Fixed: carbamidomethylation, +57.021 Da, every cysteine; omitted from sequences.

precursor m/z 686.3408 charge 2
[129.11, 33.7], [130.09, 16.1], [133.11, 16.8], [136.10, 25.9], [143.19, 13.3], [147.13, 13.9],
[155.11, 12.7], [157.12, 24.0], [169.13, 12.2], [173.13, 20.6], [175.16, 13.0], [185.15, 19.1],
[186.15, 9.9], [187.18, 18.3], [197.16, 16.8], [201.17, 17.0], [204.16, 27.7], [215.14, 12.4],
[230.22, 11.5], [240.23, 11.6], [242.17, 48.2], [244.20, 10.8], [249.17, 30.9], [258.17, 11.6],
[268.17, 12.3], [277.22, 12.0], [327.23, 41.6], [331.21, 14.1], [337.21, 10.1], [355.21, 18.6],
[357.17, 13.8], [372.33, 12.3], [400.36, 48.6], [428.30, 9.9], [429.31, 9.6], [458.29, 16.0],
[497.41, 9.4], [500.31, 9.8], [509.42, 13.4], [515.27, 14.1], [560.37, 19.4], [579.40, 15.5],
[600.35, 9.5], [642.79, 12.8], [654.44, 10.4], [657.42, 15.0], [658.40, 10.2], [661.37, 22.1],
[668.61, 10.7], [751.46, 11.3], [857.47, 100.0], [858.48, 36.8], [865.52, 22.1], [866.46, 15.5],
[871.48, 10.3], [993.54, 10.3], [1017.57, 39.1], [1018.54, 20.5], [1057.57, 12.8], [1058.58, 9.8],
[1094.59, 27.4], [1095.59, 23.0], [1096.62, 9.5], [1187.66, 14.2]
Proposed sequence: SPGLCPVTCPVGK
Confidence: 99%
Mods: only the fixed ones | Calculated mass: 1370.6686 Da | Precursor mass error: -1.2 ppm | Share of listed intensity explained: 50% | Backbone bonds with an ion: 9 of 12 | Source protein: Uncharacterized protein (A0A913YQI2) | Position in protein: 808-820 | Taxon: Exaiptasia diaphana | Order taken from the database: S1-P2, P6-V7, P10-V11
Annotated peaks:
129.11  y1-H2O
147.13  y1
157.12  a2
185.15  b2
187.18  y2-NH3
204.16  y2
242.17  b3
327.23  a4
331.21  y6++
337.21  b4-H2O
355.21  b4
400.36  y4
509.42  y9++
515.27  b5
560.37  y5
661.37  y6
857.47  y8
858.48  y8 13C
1017.57  y9
1018.54  y9 13C
1187.66  y11

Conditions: The sample is from Exaiptasia diaphana. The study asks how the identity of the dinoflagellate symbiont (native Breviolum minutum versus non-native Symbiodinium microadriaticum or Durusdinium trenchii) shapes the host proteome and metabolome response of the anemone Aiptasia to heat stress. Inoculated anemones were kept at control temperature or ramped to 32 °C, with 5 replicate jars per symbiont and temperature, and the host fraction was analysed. Experimental condition: material: host tissue fraction (symbionts removed). The protease used was trypsin. Instrument used: Orbitrap Fusion Lumos. Fragmentation used: HCD. The fragment scans are low resolution (about ±0.5 m/z).